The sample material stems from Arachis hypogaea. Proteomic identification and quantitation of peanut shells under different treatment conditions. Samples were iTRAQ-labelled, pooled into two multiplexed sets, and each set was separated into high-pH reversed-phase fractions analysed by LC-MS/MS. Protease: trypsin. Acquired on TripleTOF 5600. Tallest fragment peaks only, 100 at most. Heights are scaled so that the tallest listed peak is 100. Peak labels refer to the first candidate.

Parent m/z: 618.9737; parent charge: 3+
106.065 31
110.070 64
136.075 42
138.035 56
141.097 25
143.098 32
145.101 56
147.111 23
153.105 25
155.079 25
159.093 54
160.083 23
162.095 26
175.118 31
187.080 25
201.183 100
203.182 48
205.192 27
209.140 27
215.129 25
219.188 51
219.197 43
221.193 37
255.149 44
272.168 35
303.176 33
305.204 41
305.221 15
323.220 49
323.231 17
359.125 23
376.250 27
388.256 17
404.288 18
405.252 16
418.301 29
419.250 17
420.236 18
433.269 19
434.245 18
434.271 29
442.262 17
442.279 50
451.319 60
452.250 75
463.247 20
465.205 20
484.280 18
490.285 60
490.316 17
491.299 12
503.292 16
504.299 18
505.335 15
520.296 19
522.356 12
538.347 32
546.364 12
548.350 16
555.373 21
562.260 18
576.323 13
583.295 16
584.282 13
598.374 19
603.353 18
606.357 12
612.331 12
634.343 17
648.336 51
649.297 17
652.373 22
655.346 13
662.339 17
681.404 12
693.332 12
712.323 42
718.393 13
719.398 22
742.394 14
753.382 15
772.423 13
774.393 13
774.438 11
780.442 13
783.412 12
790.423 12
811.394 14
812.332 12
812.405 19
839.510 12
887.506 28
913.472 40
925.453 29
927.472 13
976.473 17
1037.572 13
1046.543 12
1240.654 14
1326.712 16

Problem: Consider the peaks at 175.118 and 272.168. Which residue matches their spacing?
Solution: They sit 97.050 apart, and that matches proline (P) (residue mass 97.053).

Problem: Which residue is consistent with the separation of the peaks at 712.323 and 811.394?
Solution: The gap is 99.071, which matches valine (V), residue mass 99.068.

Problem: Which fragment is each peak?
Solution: 175.118 y(1); 272.168 y(2); 442.279 y(4); 913.472 y(8); 452.250 b(1); 583.295 b(2); 712.323 b(3); 811.394 b(4); 255.149 y(2)-NH3; 652.373 y(6)-NH3; 780.442 y(7)-H2O; 693.332 y(12)-H2O++

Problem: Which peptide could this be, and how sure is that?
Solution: [iTRAQ8plex]-M[Oxidation]MEVMDENLGLPR
Probability correct: 0.95

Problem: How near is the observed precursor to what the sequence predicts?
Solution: We calculate m/z 618.9737, so the error is 0.0 ppm.

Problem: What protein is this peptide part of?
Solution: aminocyclopropanecarboxylate oxidase (Ahy_A07g033775, A0A445CAG0), residues 127 to 139.

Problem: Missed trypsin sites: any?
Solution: Missed sites: 0.

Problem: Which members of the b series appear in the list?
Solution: b1, b2, b3 and b4.